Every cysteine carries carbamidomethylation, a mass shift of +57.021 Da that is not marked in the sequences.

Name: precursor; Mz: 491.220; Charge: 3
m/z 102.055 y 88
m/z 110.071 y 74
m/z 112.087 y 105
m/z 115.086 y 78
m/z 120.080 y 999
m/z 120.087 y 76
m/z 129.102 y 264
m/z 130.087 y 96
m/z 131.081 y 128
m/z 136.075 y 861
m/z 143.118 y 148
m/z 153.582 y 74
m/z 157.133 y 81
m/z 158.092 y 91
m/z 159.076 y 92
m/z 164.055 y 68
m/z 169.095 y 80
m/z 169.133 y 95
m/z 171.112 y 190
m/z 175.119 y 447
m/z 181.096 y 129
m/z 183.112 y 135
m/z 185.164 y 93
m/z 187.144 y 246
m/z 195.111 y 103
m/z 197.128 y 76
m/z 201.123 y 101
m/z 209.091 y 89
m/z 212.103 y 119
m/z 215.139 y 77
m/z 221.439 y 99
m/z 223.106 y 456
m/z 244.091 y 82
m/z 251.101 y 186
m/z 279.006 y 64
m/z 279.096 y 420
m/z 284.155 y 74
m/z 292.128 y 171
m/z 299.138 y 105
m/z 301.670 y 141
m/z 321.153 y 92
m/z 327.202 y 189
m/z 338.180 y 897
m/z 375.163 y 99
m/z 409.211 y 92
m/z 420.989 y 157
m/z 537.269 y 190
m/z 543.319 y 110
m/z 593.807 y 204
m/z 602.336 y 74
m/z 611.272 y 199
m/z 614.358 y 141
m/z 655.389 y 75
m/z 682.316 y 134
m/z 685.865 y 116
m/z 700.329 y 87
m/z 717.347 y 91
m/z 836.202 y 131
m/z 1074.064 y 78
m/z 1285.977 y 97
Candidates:
1. SYYQTFASADYR: 90%
Modifications: none
Calculated mass: 1470.6416 Da
Backbone bonds with an ion: 5 of 11
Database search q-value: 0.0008
Protein match: Uncharacterized protein (NITMOv2_4428, A0A0K2GIL4)
Residues: 39-50
Residues whose order the peaks leave open: S1-Y2, Y3-F6, S8-D10
Explained peaks: imm(R-NH3) = 112.087, imm(F) = 120.080, internal-AS-CO = 131.081, imm(Y) = 136.075, y1-NH3 = 158.092, internal-AS = 159.076, y1 = 175.119, a2 = 223.106, b2 = 251.101, internal-DY = 279.096, internal-YQ = 292.128, y2-NH3 = 321.153, y2 = 338.180, y5 = 611.272, y6 = 682.316

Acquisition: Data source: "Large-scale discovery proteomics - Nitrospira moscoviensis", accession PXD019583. Sample organism: Nitrospira moscoviensis. Sample details: run type: fraction series; strain: M-1; genome: NZ_CP011801.1; material: cells; medium: NOB mineral salts medium with nitrite; setting: membrane bioreactor, steady state; extract: soluble protein fraction, high pH reversed-phase fractionated; fraction: high pH fraction 3. For digestion, trypsin was used. Run on Q Exactive.